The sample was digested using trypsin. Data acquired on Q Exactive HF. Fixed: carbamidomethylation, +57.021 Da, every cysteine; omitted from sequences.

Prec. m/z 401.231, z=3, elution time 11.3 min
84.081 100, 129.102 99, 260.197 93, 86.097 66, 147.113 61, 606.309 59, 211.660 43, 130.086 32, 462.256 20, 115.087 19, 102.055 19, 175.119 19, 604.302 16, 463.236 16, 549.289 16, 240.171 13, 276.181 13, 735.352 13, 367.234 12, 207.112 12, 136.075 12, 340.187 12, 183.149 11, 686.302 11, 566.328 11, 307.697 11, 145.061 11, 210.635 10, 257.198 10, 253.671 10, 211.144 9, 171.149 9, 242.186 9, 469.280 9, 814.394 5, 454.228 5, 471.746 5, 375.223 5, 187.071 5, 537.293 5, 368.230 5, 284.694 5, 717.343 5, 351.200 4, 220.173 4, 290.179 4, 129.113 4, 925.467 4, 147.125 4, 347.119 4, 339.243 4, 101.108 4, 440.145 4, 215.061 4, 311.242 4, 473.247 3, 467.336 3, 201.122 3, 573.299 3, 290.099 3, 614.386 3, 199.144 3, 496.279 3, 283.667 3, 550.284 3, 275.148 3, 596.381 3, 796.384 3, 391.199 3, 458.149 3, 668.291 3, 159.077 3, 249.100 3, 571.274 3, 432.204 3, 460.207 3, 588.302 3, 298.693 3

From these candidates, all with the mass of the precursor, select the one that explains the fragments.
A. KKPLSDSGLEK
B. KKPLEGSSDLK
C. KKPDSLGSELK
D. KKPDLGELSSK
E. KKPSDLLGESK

B.

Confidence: very high
Explained peaks:
| m/z | ion |
|---|---|
| 84.081 | imm. K-NH3 |
| 86.097 | imm. L/I |
| 101.108 | a1 |
| 102.055 | imm. E |
| 129.102 | b2++ |
| 130.086 | y1-NH3 |
| 145.061 | int(GS) |
| 147.113 | y1 |
| 159.077 | int(EG-CO) |
| 183.149 | int(PL-CO) |
| 187.071 | int(EG) |
| 211.144 | int(PL) |
| 240.171 | b2-NH3 |
| 242.186 | y2-H2O |
| 257.198 | b2 |
| 260.197 | y2 |
| 275.148 | y5++ |
| 290.099 | int(SSD) |
| 290.179 | b5-NH3++ |
| 298.693 | b5++ |
| 340.187 | int(PLE) |
| 347.119 | int(GSSD) |
| 375.223 | y3 |
| 462.256 | y4 |
| 463.236 | b9-NH3++ |
| 467.336 | b4 |
| 471.746 | b9++ |
| 473.247 | y9++ |
| 537.293 | y10++ |
| 549.289 | y5 |
| 571.274 | int(PLEGSS) |
| 588.302 | y6-H2O |
| 596.381 | b5 |
| 606.309 | y6 |
| 717.343 | y7-H2O |
| 735.352 | y7 |
| 925.467 | b9-NH3 |